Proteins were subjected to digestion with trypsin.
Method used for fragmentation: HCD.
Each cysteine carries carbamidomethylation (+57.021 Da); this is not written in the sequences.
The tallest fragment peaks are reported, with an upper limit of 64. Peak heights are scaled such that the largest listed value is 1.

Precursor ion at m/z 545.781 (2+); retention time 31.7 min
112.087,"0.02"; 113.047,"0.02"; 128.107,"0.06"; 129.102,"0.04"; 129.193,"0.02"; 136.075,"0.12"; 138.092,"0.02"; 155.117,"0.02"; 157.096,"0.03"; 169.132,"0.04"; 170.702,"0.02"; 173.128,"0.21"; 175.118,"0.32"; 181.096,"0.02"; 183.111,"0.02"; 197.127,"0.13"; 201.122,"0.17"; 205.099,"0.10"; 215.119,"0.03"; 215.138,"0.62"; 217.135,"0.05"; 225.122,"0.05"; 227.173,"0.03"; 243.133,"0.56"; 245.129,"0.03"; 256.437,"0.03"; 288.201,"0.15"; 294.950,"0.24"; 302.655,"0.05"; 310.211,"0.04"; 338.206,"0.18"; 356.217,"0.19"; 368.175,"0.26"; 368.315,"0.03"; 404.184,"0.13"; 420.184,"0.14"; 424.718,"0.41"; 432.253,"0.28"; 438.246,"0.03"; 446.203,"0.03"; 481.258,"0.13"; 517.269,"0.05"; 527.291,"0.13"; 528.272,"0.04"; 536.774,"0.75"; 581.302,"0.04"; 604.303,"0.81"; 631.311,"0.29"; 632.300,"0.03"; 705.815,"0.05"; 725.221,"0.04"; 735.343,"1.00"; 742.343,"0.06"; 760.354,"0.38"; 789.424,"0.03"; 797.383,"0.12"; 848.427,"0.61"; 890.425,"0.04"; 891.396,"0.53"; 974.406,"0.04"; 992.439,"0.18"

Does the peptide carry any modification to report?
No, there is none to report.

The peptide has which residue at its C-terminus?
Arginine [R].

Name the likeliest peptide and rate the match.
ELLMGDKER
Conf.: very high, 99%

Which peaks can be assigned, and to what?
[(112.087, "imm(R-NH3)"), (175.118, "y1+"), (215.138, "a2+"), (217.135, "internal-LM-CO"), (225.122, "b2-H2O+"), (227.173, "internal-LL"), (243.133, "b2+"), (245.129, "internal-LM"), (302.655, "y5++"), (338.206, "b3-H2O+"), (356.217, "b3+"), (368.175, "y6++"), (424.718, "y7++"), (432.253, "y3+"), (481.258, "y8++"), (536.774, "p-H2O++"), (604.303, "y5+"), (735.343, "y6+"), (848.427, "y7+")]

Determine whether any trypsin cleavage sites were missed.
missed=1; after K7.